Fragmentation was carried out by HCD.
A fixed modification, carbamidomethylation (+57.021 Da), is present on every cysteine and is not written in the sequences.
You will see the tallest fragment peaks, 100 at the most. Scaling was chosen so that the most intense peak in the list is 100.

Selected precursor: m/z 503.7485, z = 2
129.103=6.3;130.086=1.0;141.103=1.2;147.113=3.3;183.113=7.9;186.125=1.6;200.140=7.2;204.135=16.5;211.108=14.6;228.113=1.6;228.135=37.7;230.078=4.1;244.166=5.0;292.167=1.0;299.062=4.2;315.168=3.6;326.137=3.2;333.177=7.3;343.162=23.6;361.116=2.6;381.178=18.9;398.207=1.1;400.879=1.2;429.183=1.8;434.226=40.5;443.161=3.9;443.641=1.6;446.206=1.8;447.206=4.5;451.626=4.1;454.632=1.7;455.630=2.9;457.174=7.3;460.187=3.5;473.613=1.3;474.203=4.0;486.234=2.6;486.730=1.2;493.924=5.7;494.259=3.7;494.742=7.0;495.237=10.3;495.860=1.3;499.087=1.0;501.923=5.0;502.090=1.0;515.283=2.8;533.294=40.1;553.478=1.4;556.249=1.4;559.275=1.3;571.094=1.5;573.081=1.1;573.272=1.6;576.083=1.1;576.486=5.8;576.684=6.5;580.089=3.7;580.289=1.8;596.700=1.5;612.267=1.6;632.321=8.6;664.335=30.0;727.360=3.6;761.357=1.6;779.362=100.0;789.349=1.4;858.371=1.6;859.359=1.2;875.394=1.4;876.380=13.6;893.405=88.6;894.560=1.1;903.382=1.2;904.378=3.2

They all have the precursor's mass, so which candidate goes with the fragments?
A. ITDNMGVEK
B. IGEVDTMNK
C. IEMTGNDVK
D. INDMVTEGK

D, that is, INDMVTEGK.

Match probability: 99%
Matched peaks:
- y1-H2O+, 129.103
- y1-NH3+, 130.086
- y1+, 147.113
- y2-H2O+, 186.125
- a2+, 200.140
- y2+, 204.135
- b2-NH3+, 211.108
- b2+, 228.135
- int(ND), 230.078
- a3+, 315.168
- b3-NH3+, 326.137
- y3+, 333.177
- b3+, 343.162
- int(NDM), 361.116
- y7-H2O++, 381.178
- y4+, 434.226
- a4+, 446.206
- y8++, 447.206
- b4-NH3+, 457.174
- int(NDMV), 460.187
- b4+, 474.203
- p-H2O++, 494.742
- p-NH3++, 495.237
- y5-H2O+, 515.283
- y5+, 533.294
- b5-NH3+, 556.249
- b5+, 573.272
- y6+, 664.335
- y7-H2O+, 761.357
- y7+, 779.362
- y8-H2O+, 875.394
- y8-NH3+, 876.380
- y8+, 893.405